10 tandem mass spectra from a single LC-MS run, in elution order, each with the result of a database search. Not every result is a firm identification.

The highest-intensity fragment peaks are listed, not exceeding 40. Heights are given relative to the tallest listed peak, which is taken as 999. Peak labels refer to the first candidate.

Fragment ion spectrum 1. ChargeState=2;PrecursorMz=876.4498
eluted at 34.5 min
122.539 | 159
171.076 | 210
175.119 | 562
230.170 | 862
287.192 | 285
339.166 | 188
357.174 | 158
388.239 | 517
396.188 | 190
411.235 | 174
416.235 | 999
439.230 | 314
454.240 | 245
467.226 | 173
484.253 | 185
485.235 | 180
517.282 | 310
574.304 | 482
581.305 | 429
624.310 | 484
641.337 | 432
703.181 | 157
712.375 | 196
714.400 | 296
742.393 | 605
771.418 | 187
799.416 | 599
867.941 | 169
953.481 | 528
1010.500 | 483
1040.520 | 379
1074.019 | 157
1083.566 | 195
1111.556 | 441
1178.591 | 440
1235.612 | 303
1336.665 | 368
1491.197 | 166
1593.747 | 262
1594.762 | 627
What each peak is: 175.119 y1 +R | 641.337 y7 | 712.375 y8 +A | 953.481 y11 +PSG | 1010.500 y12 +G | 1178.591 y14 +PA | 1235.612 y15 +G | 1336.665 y16 +T | 287.192 b1 +[+229.1629]-G | 416.235 b2 +E | 517.282 b3 +T | 574.304 b4 +G | 742.393 b6 +PA | 799.416 b7 +G | 1040.520 b10 +PSG | 1111.556 b11 +A | 454.240 y5-NH3 | 624.310 y7-NH3 | 388.239 a2 | 714.400 a6 | 771.418 a7 | 1083.566 a11 | 867.941 p-NH3++ | 171.076 int P[+15.9949]G | 339.166 int AP[+15.9949]GP | 396.188 int P[+15.9949]GPAG | 467.226 int PAGPSG | 230.170 intact tag
Call: [+229.1629]-GETGPAGPSGAP[+15.9949]GPAGAR
Conf.: 0.70
Alternative assignments: none close

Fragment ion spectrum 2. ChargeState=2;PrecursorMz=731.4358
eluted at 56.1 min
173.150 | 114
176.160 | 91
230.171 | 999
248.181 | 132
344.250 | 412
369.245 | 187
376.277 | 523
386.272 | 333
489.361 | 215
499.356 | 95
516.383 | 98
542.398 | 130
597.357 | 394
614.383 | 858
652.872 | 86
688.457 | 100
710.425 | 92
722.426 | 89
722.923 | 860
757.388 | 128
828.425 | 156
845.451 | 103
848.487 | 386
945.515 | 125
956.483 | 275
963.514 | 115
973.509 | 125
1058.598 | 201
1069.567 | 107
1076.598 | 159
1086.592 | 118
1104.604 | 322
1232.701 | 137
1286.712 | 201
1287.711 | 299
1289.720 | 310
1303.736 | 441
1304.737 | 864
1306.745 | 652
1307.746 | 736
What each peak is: 376.277 y1 +K[+229.1629] | 489.361 y2 +L | 688.457 y4 +AQ | 848.487 y5 +C[+57.0215] | 963.514 y6 +D | 1076.598 y7 +L | 386.272 b1 +[+229.1629]-R | 499.356 b2 +L | 614.383 b3 +D | 845.451 b5 +C[+57.0215]A | 973.509 b6 +Q | 1086.592 b7 +L | 597.357 b3-NH3 | 757.388 b4-NH3 | 828.425 b5-NH3 | 956.483 b6-NH3 | 1069.567 b7-NH3 | 945.515 a6 | 1058.598 a7 | 722.426 p-H2O++ | 722.923 p-NH3++ | 230.171 intact tag
Call: [+229.1629]-RLDC[+57.0215]AQLK[+229.1629]
Conf.: 0.99
Alternative assignments: none close
Theoretical neutral mass: 1460.8539 Da
Mass error: +2.1 ppm
Explained intensity: 55%

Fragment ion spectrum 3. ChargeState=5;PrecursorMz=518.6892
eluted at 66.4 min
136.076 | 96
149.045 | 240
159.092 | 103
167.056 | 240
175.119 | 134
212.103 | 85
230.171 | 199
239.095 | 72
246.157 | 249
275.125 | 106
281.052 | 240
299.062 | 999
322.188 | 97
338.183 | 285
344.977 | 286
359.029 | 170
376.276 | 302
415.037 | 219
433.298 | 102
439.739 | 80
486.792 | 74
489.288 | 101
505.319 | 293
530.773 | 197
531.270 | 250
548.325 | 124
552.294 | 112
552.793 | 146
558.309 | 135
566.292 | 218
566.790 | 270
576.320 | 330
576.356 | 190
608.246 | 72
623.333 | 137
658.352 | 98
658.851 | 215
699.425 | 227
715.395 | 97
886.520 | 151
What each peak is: 376.276 y1 +K[+229.1629] | 505.319 y2 +E | 576.356 y3 +A | 886.520 y6 +PNV | 531.270 b7++ | 566.790 b8++ +A | 623.333 b9++ +I | 658.851 b10++ +A | 715.395 b11++ +I | 322.188 int AIH | 136.076 imm Y | 230.171 intact tag
Call: [+229.1629]-RDQN[+0.9840]YPGAIAIHHPNVAEK[+229.1629]
Conf.: 0.70
Alternative assignments: [+229.1629]-RDQ[+0.9840]NYPGAIAIHHPNVAEK[+229.1629] (prob. 0.15)

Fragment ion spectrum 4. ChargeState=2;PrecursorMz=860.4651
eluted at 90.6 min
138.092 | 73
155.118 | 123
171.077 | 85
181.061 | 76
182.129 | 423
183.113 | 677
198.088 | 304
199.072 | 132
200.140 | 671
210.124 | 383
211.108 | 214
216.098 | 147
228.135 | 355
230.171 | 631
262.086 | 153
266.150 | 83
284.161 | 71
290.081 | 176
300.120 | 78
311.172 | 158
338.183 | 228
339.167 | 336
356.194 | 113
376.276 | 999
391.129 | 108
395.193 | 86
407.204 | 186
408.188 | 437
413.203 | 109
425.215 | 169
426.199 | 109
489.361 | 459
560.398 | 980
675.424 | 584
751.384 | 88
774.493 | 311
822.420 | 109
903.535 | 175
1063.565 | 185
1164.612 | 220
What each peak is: 376.276 y1 +K[+229.1629] | 489.361 y2 +L | 560.398 y3 +A | 675.424 y4 +D | 774.493 y5 +V | 903.535 y6 +E | 1063.565 y7 +C[+57.0215] | 1164.612 y8 +T | 228.135 b2 +QV | 356.194 b3 +Q | 210.124 b2-H2O | 211.108 b2-NH3 | 338.183 b3-H2O | 339.167 b3-NH3 | 425.215 b4-H2O | 426.199 b4-NH3 | 200.140 a2 | 198.088 int QS-H2O | 216.098 int QS | 262.086 int TC[+57.0215] | 290.081 int C[+57.0215]E | 391.129 int TC[+57.0215]E | 230.171 intact tag
Call: QVQSLTC[+57.0215]EVDALK[+229.1629]
Conf.: 0.99
Alternative assignments: none close
Theoretical neutral mass: 1718.9076 Da
Mass error: +4.7 ppm
Explained intensity: 73%

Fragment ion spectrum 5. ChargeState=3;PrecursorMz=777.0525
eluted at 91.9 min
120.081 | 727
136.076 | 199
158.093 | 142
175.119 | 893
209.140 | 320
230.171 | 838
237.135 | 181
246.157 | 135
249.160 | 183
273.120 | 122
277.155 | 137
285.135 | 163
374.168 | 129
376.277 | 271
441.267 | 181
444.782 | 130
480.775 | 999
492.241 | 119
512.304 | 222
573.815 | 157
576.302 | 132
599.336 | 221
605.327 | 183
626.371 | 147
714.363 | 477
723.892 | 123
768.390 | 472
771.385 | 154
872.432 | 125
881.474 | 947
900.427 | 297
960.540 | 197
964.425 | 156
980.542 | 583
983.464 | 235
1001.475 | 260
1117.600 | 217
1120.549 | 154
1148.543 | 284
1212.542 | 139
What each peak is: 175.119 y1 +R | 492.241 y4 +TTD | 605.327 y5 +L | 768.390 y6 +Y | 881.474 y7 +L | 980.542 y8 +V | 1117.600 y9 +H | 576.302 b3 +[+229.1629]-M[+15.9949]QA | 964.425 b7 | 1212.542 b9 +TF | 158.093 y1-NH3 | 273.120 y2-NH3 | 374.168 y3-NH3 | 441.267 b2-CH4SO | 512.304 b3-CH4SO | 599.336 b4-CH4SO | 714.363 b5-CH4SO | 771.385 b6-CH4SO | 900.427 b7-CH4SO | 1001.475 b8-CH4SO | 1148.543 b9-CH4SO | 209.140 int HV-CO | 237.135 int HV | 249.160 int LY-CO | 277.155 int LY | 285.135 int FH | 120.081 imm F | 136.076 imm Y | 230.171 intact tag
Call: [+229.1629]-M[+15.9949]QASN[+0.9840]GETFHVLYLTTDR
Conf.: 0.90
Alternative assignments: none close
Theoretical neutral mass: 2328.1259 Da
Mass error: +4.2 ppm
Explained intensity: 77%

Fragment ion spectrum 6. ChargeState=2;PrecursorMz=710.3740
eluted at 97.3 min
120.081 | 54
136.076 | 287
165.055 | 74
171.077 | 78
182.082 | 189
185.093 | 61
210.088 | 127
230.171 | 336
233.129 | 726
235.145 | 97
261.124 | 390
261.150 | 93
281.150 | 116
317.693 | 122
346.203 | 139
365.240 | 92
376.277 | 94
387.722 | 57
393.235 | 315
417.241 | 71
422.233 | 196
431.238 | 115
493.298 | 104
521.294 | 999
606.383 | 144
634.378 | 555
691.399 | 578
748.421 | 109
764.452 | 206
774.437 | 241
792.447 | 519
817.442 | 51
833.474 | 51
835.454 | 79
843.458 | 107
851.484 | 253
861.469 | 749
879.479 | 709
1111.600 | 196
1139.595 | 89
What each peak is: 182.082 y1 +Y | 281.150 y2 +V | 393.235 b1 +[+229.1629]-Y | 521.294 b2 +Q | 634.378 b3 +L | 691.399 b4 +G | 792.447 b5 +T | 879.479 b6 +S | 1139.595 b8 +PY | 774.437 b5-H2O | 861.469 b6-H2O | 365.240 a1 | 493.298 a2 | 606.383 a3 | 764.452 a5 | 851.484 a6 | 1111.600 a8 | 185.093 int SP | 233.129 int PY-CO | 261.124 int PY | 136.076 imm Y | 230.171 intact tag
Call: [+229.1629]-YQLGTSPYVY
Conf.: 0.99
Alternative assignments: none close
Theoretical neutral mass: 1418.7285 Da
Mass error: +3.5 ppm
Explained intensity: 82%

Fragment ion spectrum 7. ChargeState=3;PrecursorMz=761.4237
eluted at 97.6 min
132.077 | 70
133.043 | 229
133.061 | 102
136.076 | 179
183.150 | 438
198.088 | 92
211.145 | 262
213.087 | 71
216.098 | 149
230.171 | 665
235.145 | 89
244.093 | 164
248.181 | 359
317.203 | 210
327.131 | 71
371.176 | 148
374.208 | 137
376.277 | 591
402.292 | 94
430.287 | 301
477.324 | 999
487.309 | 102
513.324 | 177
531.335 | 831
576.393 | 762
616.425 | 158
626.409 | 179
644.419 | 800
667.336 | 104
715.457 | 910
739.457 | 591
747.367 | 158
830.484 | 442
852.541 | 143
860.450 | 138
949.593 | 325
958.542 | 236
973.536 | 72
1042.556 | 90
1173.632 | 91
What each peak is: 376.277 y1 +K[+229.1629] | 477.324 y2 +T | 576.393 y3 +V | 739.457 y4 +Y | 852.541 y5 +L | 949.593 y6 +P | 317.203 b1 +[+229.1629]-S | 430.287 b2 +I | 531.335 b3 +T | 644.419 b4 +I | 715.457 b5 +A | 830.484 b6 +N[+0.9840] | 958.542 b7 +Q | 1173.632 b9 +TN | 513.324 b3-H2O | 626.409 b4-H2O | 1042.556 b8-NH3 | 402.292 a2 | 616.425 a4 | 183.150 int PL-CO | 198.088 int TN-H2O | 211.145 int PL | 216.098 int TN | 244.093 int N[+0.9840]Q | 371.176 int C[+57.0215]PL | 374.208 int PLY | 133.043 imm C(cam) | 136.076 imm Y | 230.171 intact tag
Call: [+229.1629]-SITIAN[+0.9840]QTNC[+57.0215]PLYVTK[+229.1629]
Conf.: 0.99
Alternative assignments: none close
Theoretical neutral mass: 2281.2394 Da
Mass error: +4.3 ppm
Explained intensity: 89%

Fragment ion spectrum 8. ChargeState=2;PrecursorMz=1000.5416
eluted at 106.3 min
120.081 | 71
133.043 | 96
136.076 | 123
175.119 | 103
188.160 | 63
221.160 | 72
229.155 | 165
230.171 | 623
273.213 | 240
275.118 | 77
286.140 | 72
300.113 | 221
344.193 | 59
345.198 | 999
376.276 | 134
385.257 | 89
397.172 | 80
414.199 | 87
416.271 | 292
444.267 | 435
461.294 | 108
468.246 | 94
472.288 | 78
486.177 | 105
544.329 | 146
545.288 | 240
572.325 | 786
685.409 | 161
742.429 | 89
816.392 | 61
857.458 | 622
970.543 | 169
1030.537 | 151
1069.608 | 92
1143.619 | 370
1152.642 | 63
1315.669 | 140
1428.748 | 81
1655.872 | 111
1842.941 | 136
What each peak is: 229.155 y2 +PL | 385.257 y3 +R | 545.288 y4 +C[+57.0215] | 1030.537 y9 | 1143.619 y10 +I | 1315.669 y12 +GD | 1428.748 y13 +I | 1655.872 y15 +VQ | 345.198 b1 +[+229.1629]-D | 444.267 b2 +V | 572.325 b3 +Q | 685.409 b4 +I | 742.429 b5 +G | 857.458 b6 +D | 970.543 b7 +I | 1069.608 b8 +V | 1152.642 b9-H2O | 416.271 a2 | 544.329 a3 | 286.140 int IGD | 414.199 int QIGD | 133.043 imm C(cam) | 230.171 intact tag
Call: [+229.1629]-DVQIGDIVTVGEC[+57.0215]RPL
Conf.: 0.99
Alternative assignments: none close
Theoretical neutral mass: 1999.0611 Da
Mass error: +3.8 ppm
Explained intensity: 77%

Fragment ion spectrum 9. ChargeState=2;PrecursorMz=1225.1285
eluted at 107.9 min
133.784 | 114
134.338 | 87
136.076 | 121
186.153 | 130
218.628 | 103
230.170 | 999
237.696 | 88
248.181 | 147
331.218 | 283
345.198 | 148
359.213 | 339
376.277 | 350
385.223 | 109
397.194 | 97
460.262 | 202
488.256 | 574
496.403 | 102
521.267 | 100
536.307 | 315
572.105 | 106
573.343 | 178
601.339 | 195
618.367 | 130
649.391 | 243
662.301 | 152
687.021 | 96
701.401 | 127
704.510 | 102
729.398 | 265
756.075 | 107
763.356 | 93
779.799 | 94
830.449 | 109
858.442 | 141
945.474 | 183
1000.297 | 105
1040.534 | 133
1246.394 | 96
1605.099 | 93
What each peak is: 376.277 y1 +K[+229.1629] | 536.307 y2 +C[+57.0215] | 649.391 y3 +I | 359.213 b1 +[+229.1629]-E | 488.256 b2 +E | 601.339 b3 +I | 729.398 b4 +Q | 858.442 b5 +E | 945.474 b6 +S | 331.218 a1 | 460.262 a2 | 573.343 a3 | 701.401 a4 | 830.449 a5 | 136.076 imm Y | 230.170 intact tag
Call: [+229.1629]-EEIQESLTSDYFQIC[+57.0215]K[+229.1629] isolated at M+1
Conf.: 0.99
Alternative assignments: none close
Theoretical neutral mass: 2447.2296 Da
Explained intensity: 65%

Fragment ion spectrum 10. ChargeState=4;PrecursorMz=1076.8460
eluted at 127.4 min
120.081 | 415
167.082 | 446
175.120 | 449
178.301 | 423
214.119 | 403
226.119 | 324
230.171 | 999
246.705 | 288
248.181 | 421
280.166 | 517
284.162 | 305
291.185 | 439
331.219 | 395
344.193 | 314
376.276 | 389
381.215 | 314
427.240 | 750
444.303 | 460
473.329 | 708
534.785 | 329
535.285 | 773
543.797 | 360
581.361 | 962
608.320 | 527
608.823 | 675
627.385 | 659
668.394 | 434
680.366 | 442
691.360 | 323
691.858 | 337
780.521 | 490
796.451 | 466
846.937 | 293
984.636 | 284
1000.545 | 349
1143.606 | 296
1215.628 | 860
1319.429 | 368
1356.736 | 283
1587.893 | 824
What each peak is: 175.120 y1 +R | 627.385 y5 | 984.636 y6 +K[+229.1629] | 331.219 b1 +[+229.1629]-T | 444.303 b2 +L | 581.361 b3 +H | 291.185 b3++ | 668.394 b4 +S | 796.451 b5 +Q | 427.240 b6++ +G | 1000.545 b7 +F | 1215.628 b9 +SQ | 608.320 b9++ | 535.285 b8-H2O++ | 691.360 b11-H2O++ | 214.119 int GGV | 226.119 int QP | 120.081 imm F | 230.171 intact tag | 608.823 b9++ iso1 | 691.858 b11-H2O++ iso1
Call: [+229.1629]-TLHSQGFSQPSLTTLSAFSAGGVLVGALC[+57.0215]NSK[+229.1629]PELLR isolated at M+2
Conf.: 0.85
Alternative assignments: none close
Theoretical neutral mass: 4301.3248 Da
Explained intensity: 59%

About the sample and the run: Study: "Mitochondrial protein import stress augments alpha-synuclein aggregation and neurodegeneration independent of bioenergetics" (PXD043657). Source species: Mus musculus. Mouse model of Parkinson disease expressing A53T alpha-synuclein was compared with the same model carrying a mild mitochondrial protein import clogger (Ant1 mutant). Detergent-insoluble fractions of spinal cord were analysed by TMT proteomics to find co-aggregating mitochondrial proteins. Conditions of this sample: material: spinal cord, Triton X-100 insoluble fraction; extract: 0.5% Triton X-100 insoluble fraction. The digestion used trypsin. The peptides were measured on Orbitrap Fusion Lumos.